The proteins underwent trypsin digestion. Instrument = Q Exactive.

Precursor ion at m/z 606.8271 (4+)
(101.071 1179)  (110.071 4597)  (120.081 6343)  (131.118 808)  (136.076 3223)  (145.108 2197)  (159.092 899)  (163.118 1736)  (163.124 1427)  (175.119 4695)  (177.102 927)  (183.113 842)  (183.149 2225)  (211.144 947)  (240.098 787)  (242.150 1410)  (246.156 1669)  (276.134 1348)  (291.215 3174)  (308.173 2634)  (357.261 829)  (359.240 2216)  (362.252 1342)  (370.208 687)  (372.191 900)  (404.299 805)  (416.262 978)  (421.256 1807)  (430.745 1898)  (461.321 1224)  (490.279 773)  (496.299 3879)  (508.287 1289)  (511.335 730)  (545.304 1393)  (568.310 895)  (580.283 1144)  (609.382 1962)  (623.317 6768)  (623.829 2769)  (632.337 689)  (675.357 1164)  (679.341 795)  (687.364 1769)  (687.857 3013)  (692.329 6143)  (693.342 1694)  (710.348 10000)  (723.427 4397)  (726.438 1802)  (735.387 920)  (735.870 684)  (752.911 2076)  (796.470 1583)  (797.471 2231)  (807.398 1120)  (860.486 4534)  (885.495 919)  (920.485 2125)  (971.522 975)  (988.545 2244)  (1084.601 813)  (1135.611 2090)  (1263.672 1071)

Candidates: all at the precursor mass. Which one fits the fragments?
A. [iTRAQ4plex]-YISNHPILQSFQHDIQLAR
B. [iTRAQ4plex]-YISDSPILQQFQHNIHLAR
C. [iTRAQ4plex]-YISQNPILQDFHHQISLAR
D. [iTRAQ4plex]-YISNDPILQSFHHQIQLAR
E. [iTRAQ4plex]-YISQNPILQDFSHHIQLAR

Result: B, [iTRAQ4plex]-YISDSPILQQFQHNIHLAR.

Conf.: 99%
Peaks accounted for: 101.071 [immonium Q]; 110.071 [immonium H]; 120.081 [immonium F]; 136.076 [immonium Y]; 145.108 [tag ion]; 175.119 [y1]; 183.149 [int(PI-28)]; 211.144 [int(PI)]; 242.150 [int(LQ)]; 246.156 [y2]; 276.134 [int(QF)]; 308.173 [b1]; 359.240 [y3]; 370.208 [int(LQQ)]; 421.256 [b2]; 430.745 [y7^2+]; 490.279 [b3-18]; 496.299 [y4]; 508.287 [b3]; 568.310 [y9^2+]; 609.382 [y5]; 623.317 [b4]; 623.829 [y10-17^2+]; 632.337 [y10^2+]; 687.857 [y11-17^2+]; 710.348 [b5]; 723.427 [y6]; 752.911 [y12^2+]; 807.398 [b6]; 860.486 [y7]; 920.485 [b7]; 971.522 [y8-17]; 988.545 [y8]; 1135.611 [y9]; 1263.672 [y10]